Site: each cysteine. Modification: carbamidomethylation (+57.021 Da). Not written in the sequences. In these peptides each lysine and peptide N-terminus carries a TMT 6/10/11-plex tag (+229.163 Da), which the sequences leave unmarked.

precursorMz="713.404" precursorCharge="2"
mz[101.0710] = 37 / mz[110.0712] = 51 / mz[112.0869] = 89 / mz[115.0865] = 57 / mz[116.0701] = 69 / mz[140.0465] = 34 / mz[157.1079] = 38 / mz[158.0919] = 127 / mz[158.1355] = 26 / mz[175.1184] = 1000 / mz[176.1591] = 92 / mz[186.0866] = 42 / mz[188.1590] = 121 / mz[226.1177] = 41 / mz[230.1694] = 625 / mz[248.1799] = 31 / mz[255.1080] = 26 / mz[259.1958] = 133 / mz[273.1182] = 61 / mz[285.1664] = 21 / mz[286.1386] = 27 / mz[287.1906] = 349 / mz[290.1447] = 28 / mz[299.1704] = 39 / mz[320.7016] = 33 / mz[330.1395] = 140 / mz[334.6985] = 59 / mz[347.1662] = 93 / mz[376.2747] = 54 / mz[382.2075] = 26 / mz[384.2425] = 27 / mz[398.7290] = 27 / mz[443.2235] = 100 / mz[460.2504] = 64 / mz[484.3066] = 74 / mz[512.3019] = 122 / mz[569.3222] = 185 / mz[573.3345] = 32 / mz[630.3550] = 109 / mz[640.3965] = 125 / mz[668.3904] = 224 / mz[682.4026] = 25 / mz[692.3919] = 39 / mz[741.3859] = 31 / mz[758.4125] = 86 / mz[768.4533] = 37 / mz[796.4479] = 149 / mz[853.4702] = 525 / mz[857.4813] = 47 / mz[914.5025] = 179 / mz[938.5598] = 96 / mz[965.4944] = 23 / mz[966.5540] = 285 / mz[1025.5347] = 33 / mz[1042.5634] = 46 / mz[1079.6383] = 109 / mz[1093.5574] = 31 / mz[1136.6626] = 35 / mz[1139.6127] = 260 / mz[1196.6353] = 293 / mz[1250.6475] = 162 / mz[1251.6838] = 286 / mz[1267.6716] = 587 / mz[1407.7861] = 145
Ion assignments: y_1 = 175.1184; y_2 = 290.1447; y_3 = 347.1662; y_4 = 460.2504; y_5 = 573.3345; y_6 = 630.3550; y_7 = 758.4125; y_8 = 857.4813; y_9 = 914.5025; y_10 = 1042.5634; y_11 = 1139.6127; b_1 = 287.1906; b_2 = 384.2425; b_3 = 512.3019; b_4 = 569.3222; b_5 = 668.3904; b_6 = 796.4479; b_7 = 853.4702; b_8 = 966.5540; b_9 = 1079.6383; b_10 = 1136.6626; b_11 = 1251.6838; y_1-H2O = 157.1079; y_1-NH3 = 158.0919; y_2-NH3 = 273.1182; y_3-NH3 = 330.1395; y_4-NH3 = 443.2235; y_7-NH3 = 741.3859; y_10-NH3 = 1025.5347; a_1 = 259.1958; a_3 = 484.3066; a_5 = 640.3965; a_6 = 768.4533; a_8 = 938.5598; internal QG = 186.0866; internal PQ = 226.1177; internal LGD = 286.1386; internal QGL = 299.1704; internal PQGV = 382.2075; imm Q = 101.0710; imm R-NH3 = 112.0869; tag ion = 230.1694
Candidate sequences:
1. GPQGVQGLLGDR (0.99)
Modifications: only the fixed ones
Stretches of unproven order: none

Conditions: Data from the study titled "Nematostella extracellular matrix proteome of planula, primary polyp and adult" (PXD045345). Sample: Nematostella vectensis. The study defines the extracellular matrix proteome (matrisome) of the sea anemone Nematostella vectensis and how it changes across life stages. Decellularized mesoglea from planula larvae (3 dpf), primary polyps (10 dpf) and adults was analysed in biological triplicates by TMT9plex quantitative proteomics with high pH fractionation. Experimental condition: material: decellularized mesoglea (extracellular matrix). Protein cleavage by trypsin. MS used: Q Exactive.